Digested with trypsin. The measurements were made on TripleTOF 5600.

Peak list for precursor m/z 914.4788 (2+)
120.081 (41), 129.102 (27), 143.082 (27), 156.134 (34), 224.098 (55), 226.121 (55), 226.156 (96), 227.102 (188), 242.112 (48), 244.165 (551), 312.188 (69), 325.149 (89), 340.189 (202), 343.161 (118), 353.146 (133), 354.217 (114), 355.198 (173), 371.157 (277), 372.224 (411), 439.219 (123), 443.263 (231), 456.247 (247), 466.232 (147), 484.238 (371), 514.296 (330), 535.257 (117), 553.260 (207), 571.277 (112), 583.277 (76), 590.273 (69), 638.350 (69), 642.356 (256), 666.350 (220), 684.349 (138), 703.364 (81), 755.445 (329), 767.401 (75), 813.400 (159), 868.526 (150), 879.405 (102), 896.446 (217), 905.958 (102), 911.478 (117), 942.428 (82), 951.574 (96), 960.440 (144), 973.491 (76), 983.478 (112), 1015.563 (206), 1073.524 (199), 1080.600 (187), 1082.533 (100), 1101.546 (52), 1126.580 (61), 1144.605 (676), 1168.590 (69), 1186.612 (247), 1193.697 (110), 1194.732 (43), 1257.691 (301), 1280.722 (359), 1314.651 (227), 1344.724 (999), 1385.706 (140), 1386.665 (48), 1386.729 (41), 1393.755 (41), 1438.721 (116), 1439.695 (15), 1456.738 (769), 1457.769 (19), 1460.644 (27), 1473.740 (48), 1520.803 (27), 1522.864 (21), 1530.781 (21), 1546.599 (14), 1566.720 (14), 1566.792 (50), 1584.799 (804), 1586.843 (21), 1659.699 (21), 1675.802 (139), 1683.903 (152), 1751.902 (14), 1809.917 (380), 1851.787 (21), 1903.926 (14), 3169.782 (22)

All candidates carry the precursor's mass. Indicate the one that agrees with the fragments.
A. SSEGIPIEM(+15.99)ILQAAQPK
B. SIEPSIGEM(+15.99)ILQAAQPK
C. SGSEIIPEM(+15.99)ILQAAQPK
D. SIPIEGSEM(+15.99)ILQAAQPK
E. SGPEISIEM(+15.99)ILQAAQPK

Option E, SGPEISIEM(+15.99)ILQAAQPK.

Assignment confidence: very strong
Peak identities: y1-H2O (129.102) | int AA (143.082) | int QP (226.121) | y2-H2O (226.156) | int PE (227.102) | b3 (242.112) | y2 (244.165) | int PEI (340.189) | a4 (343.161) | b4-H2O (353.146) | y3-H2O (354.217) | y3-NH3 (355.198) | b4 (371.157) | y3 (372.224) | y4 (443.263) | a5 (456.247) | b5-H2O (466.232) | b5 (484.238) | y5 (514.296) | b6-H2O (553.260) | b6 (571.277) | y6 (642.356) | b7-H2O (666.350) | b7 (684.349) | y7 (755.445) | b8 (813.400) | y8 (868.526) | prec-NH3^2+ (905.958) | b9-H2O (942.428) | b9 (960.440) | y9 (1015.563) | b10 (1073.524) | y10-CH4SO (1080.600) | y10-H2O (1126.580) | y10 (1144.605) | b11-H2O (1168.590) | b11 (1186.612) | y11-CH4SO (1193.697) | y11 (1257.691) | y12-CH4SO (1280.722) | b12 (1314.651) | y12 (1344.724) | b13 (1385.706) | b14-H2O (1438.721) | b14-NH3 (1439.695) | b14 (1456.738) | b15-CH4SO (1520.803) | b15-H2O (1566.792) | b15 (1584.799) | y14 (1586.843) | y15 (1683.903)